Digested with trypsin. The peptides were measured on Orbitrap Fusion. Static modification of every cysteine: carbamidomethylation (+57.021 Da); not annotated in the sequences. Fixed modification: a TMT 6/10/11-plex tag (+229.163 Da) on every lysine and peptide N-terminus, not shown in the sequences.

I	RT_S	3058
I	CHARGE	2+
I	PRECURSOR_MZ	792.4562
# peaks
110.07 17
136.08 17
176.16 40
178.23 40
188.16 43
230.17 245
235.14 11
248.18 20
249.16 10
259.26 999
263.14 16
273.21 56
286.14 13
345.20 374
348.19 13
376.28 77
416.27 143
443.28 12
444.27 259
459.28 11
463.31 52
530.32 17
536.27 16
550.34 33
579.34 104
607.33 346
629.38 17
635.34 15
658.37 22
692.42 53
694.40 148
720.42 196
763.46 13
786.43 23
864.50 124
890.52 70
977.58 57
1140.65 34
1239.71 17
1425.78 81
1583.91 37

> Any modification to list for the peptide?
No reportable modification.

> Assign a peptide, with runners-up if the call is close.
1) DVYIAVSGSSK 99%

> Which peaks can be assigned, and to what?
m/z 345.20: b1
m/z 607.33: b3
m/z 444.27: b2
m/z 230.17: whole tag
m/z 720.42: b4
m/z 694.40: y5
m/z 416.27: a2
m/z 864.50: y7
m/z 579.34: a3
m/z 376.28: y1
m/z 890.52: b6
m/z 977.58: y8
m/z 692.42: a4
m/z 463.31: y2
m/z 1583.91: precursor
m/z 1140.65: y9
m/z 550.34: y3
m/z 1239.71: y10
m/z 136.08: Y immonium
m/z 263.14: VY internal
m/z 348.19: YIA internal
m/z 235.14: VY-CO internal

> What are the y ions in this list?
y1, y2, y3, y5, y7, y8, y9 and y10.

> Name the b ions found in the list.
b1, b2, b3, b4 and b6.

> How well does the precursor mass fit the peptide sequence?
By calculation the m/z is 792.4559, which means an error of +0.4 ppm.

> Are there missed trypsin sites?
Missed cleavages: none.